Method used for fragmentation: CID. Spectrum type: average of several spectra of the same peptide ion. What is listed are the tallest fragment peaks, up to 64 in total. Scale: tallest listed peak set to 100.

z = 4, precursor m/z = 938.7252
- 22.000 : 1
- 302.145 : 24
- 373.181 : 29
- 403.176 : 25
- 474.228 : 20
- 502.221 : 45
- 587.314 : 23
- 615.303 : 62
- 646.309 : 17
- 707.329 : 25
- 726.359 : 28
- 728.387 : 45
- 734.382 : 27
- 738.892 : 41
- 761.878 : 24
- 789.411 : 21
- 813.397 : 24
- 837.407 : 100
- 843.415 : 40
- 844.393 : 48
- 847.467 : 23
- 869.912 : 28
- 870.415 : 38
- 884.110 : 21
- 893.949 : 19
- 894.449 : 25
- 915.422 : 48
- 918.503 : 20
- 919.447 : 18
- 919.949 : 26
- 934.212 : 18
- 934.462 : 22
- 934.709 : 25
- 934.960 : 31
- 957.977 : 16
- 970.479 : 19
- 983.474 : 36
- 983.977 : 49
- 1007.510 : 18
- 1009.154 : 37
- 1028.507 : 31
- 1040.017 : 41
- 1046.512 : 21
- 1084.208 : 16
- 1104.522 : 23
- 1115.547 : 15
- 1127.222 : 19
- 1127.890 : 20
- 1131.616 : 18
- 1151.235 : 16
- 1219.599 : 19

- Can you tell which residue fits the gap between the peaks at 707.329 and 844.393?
  A gap of 137.064 fits histidine (H), residue mass 137.059.

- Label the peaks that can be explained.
  302.145 [b3+], 373.181 [b4+], 474.228 [a5+], 502.221 [b5+], 587.314 [a6+], 615.303 [b6+], 707.329 [y6+], 726.359 [b13++], 728.387 [b7+], 761.878 [b14++], 813.397 [y23+++], 837.407 [y16++], 843.415 [b8+], 844.393 [y7+], 869.912 [b16++], 870.415 [b16++ iso1], 893.949 [y17++], 894.449 [y17++ iso1], 915.422 [y8+], 919.447 [b17++], 919.949 [b17++ iso1], 934.212 [p-H2O++++], 934.462 [p-NH3++++], 934.709 [p-NH3++++ iso1], 934.960 [p-NH3++++ iso2], 957.977 [y18++], 970.479 [y27+++], 983.474 [b18++], 983.977 [b18++ iso1], 1007.510 [y19++], 1028.507 [y9+], 1040.017 [b19++], 1046.512 [y29+++], 1084.208 [y30+++], 1104.522 [b10+], 1115.547 [y21++], 1127.222 [y31+++], 1219.599 [y23++]

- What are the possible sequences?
  1. PGFAELIDFNPIHATDVQLPSGGTFVIAHC[+57.0215]LAESK (99%)

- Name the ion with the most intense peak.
  You are looking at y16++ at m/z 837.407, which corresponds to the last 16 residues (PSGGTFVIAHCLAESK), charge 2+.

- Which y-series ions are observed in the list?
  y6, y7, y8, y9, y16, y17, y18, y19, y21, y23, y27, y29, y30 and y31.